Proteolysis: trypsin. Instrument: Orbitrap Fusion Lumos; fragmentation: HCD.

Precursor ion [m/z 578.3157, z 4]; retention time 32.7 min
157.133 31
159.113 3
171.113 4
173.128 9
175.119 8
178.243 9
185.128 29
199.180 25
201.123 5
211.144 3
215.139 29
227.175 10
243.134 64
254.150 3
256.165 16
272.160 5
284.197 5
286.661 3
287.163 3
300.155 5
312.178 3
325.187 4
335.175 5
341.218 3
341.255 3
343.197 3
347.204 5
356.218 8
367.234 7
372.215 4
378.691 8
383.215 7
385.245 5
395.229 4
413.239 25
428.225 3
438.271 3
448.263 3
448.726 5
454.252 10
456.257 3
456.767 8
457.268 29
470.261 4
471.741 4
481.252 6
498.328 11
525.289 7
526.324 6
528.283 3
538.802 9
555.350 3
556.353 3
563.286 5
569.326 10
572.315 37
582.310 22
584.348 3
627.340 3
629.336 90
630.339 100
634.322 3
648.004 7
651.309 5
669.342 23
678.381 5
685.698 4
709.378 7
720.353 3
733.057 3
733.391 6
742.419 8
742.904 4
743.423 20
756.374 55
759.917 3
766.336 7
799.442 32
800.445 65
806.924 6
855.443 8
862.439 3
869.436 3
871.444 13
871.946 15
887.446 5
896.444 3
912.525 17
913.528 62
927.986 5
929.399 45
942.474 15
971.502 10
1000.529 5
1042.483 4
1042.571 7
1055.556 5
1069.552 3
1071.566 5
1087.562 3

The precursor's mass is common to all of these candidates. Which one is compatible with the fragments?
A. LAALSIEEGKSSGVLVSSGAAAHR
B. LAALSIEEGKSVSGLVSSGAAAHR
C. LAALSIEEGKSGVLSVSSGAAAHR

LAALSIEEGKSGVLSVSSGAAAHR (C). Count the b and y ions that match: 22 for A, 22 for B and 26 for C.

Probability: 0.99
Fragment matches: 175.119 y1, 312.178 y2, 383.215 y3, 454.252 y4, 525.289 y5, 582.310 y6, 669.342 y7, 335.175 y7²⁺, 756.374 y8, 378.691 y8²⁺, 855.443 y9, 428.225 y9²⁺, 942.474 y10, 471.741 y10²⁺, 1055.556 y11, 528.283 y11²⁺, 806.924 y17²⁺, 871.444 y18²⁺, 927.986 y19²⁺, 971.502 y20²⁺, 648.004 y20³⁺, 685.698 y21³⁺, 709.378 y22³⁺, 733.057 y23³⁺, 185.128 b2, 256.165 b3, 733.391 y16-H2O²⁺, 862.439 y18-H2O²⁺, 438.271 b5-H2O, 157.133 a2, 254.150 internal-ALS-H2O, 272.160 internal-ALS, 343.197 internal-AALS, 385.245 internal-ALSI, 871.946 y18²⁺+i
Likely interfering peptide: LELGIGPGAATR, 2+, precursor 577.83. Ions: 243.134 b2, 347.204 y3, 356.218 b3, 413.239 b4, 526.324 b5, 572.315 y6, 629.336 y7, 742.419 y8, 799.442 y9, 912.525 y10